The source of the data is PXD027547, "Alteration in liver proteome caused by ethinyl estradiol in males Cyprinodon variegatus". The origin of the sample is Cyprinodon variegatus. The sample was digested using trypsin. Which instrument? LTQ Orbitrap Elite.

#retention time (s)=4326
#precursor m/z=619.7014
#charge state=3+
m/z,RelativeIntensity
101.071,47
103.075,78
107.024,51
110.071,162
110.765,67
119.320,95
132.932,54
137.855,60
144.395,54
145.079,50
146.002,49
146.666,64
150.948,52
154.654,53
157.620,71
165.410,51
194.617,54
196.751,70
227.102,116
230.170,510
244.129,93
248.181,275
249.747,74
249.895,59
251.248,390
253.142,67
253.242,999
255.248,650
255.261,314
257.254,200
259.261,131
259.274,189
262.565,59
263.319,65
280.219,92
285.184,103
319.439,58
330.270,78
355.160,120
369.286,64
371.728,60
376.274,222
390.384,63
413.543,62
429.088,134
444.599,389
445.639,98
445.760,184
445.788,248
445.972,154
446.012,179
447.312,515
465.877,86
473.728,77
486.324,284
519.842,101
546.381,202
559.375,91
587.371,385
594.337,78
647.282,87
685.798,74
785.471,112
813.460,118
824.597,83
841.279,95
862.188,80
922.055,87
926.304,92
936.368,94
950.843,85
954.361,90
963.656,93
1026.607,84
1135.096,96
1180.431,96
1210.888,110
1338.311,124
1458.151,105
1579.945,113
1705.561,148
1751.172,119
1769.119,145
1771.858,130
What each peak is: 376.274 -> y1 +K(tmt) | 447.312 -> y2 +A | 546.381 -> y3 +V | 486.324 -> b2 +K(tmt)Q | 587.371 -> b3 +T | 813.460 -> b5 +PE | 785.471 -> y5-H2O | 1026.607 -> y7-H2O | 285.184 -> b3-H2O++ | 330.270 -> a1 | 559.375 -> a3 | 101.071 -> immonium Q | 230.170 -> cleaved tag
Suggested sequence: K(tmt)QTPEQLEQVAK(tmt) - 0.80